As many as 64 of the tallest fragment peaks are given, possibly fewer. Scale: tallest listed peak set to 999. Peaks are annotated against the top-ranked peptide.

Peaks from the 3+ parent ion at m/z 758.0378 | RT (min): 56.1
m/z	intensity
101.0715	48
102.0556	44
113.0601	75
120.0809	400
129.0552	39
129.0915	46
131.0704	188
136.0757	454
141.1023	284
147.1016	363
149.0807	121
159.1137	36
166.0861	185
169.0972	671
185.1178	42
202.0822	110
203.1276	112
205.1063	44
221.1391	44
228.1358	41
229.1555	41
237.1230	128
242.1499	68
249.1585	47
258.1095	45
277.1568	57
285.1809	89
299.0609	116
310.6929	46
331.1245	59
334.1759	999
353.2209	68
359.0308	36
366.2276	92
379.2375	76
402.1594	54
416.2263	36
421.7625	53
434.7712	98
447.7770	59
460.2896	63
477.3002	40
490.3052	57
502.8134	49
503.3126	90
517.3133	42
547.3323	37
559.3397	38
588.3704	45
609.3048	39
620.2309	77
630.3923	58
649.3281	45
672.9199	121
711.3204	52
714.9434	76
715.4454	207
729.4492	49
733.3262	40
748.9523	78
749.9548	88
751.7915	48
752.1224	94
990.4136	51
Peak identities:
* 166.0861 = y(1) +F
* 237.1230 = y(2) +A
* 334.1759 = y(3) +P
* 202.0822 = b(2) +NS
* 331.1245 = b(3) +E
* 402.1594 = b(4) +A
* 620.2309 = b(6) +AM(+15.99)
* 990.4136 = b(9) +LQE
* 101.0715 = imm(Q)
* 102.0556 = imm(E)
* 120.0809 = imm(F)
* 136.0757 = imm(Y)
Top candidate: NSEAAM(+15.99)LQELNFGAYLGLPAF, very likely
PTMs: oxidation on M6 | Elemental formula: C103H154N24O32S | Calculated monoisotopic mass: 2271.0882 Da | Stretches of unproven order: N1-S2, A5-M6, L7-E9, L10-L18

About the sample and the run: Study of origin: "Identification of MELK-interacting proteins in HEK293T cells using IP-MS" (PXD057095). The sample was prepared from Homo sapiens. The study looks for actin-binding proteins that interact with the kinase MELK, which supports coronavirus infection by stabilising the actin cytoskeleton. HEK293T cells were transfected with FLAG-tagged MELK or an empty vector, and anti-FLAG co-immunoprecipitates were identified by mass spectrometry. The sample: strain: HEK293T; material: cell lysate; extract: anti-FLAG immunoprecipitate, 3×FLAG peptide eluate; time: 48 h after transfection. The protease used was trypsin. Acquired on Q Exactive HF with HCD.